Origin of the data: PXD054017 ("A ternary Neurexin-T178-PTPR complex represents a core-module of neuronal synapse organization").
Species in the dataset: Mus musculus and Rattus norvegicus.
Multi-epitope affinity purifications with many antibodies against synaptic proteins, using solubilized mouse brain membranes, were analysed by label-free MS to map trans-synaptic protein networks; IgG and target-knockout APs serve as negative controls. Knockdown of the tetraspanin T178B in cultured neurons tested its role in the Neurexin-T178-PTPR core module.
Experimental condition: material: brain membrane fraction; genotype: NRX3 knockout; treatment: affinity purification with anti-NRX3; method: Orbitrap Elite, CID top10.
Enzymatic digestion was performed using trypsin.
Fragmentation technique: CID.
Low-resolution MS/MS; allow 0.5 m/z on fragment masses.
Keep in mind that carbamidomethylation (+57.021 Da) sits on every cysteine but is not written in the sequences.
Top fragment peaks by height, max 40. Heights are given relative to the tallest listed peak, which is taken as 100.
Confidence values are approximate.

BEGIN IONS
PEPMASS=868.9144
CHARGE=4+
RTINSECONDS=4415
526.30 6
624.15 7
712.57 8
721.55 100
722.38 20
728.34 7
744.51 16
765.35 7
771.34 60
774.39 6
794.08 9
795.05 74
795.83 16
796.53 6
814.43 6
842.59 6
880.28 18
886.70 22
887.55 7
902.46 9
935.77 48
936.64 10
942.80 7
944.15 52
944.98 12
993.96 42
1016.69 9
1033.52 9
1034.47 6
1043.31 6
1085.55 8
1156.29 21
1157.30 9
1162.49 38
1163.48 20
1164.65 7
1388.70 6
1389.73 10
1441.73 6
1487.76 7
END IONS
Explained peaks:
526.30 → y4
728.34 → y6
1085.55 → y9
1441.73 → y12
721.55 → y12^2+
795.05 → y13^2+
880.28 → y15^2+
944.15 → y16^2+
993.96 → y17^2+
1043.31 → y18^2+
1156.29 → y20^2+
771.34 → y20^3+
814.43 → y21^3+
774.39 → b7
902.46 → b8
1033.52 → b9
1162.49 → b10
1388.70 → b12
1487.76 → b13
744.51 → b13^2+
794.08 → b14^2+
886.70 → b16^2+
1016.69 → b18^2+
1034.47 → b9 M+1
1163.48 → b10 M+1
Sequence: TGMLEELQMEPEVVQGLFPCVDELSDIHTR
Certainty: good
PTMs: only the fixed ones | Molecular formula: C149H238N38O51S3 | Calculated monoisotopic mass: 3471.6360 Da | Error: -2.2 ppm | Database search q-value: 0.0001 | Observed mass: 3471.628 Da | Residues the ladder does not order: T1-L7, P11-E12, P19-V21, D22-L24, S25-D26, I27-R30